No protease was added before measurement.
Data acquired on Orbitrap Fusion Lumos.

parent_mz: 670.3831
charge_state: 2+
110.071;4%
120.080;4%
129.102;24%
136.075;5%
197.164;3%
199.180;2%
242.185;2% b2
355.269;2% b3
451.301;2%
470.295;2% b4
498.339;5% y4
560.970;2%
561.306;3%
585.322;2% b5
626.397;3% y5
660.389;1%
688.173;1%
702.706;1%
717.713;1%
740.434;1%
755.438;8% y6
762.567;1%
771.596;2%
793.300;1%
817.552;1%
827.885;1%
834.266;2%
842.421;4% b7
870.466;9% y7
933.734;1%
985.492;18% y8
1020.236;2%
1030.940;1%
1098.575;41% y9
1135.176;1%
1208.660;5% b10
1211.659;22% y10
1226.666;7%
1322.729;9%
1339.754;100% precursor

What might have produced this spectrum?
KLLDDEQPLRL
Confidence: 99%
Lower-ranked matches: none in contention

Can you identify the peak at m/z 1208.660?
m/z 1208.660: b10, the first 10 residues (KLLDDEQPLR), charge 1+.

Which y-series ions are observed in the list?
y4, y5, y6, y7, y8, y9 and y10.